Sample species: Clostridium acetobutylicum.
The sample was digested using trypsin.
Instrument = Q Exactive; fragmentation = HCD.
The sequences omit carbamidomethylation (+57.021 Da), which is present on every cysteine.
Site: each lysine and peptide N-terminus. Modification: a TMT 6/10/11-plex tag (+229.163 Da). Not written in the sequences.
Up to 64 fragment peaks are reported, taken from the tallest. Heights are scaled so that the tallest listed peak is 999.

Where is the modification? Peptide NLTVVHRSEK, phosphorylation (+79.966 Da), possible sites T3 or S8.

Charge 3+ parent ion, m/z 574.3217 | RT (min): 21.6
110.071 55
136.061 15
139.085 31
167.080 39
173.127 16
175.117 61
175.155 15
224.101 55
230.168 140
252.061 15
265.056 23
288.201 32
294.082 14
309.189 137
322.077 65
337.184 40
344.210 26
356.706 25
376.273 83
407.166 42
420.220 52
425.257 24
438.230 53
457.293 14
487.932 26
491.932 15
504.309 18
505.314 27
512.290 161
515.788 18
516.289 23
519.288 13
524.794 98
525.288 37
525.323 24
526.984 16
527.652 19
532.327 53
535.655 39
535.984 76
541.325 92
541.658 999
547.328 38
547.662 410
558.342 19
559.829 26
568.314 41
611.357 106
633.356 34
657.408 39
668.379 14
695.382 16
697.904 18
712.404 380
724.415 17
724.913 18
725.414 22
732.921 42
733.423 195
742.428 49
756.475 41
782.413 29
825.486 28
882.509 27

site: S8 | peptide: NLTVVHRS[Phospho]EK. The site that agrees with b7^2 at 525.323, b4 at 657.408 and b5 at 756.475 is S8 and not T3.

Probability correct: 99%
Peak annotations: 110.071 (immonium H), 230.168 (intact tag), 344.210 (b1), 376.273 (y1), 457.293 (b2), 505.314 (y2), 525.323 (b7^2), 541.658 (prec-H3PO4^3), 558.342 (b3), 559.829 (b8-H3PO4^2), 568.314 (prec-H2O^3), 657.408 (b4), 756.475 (b5)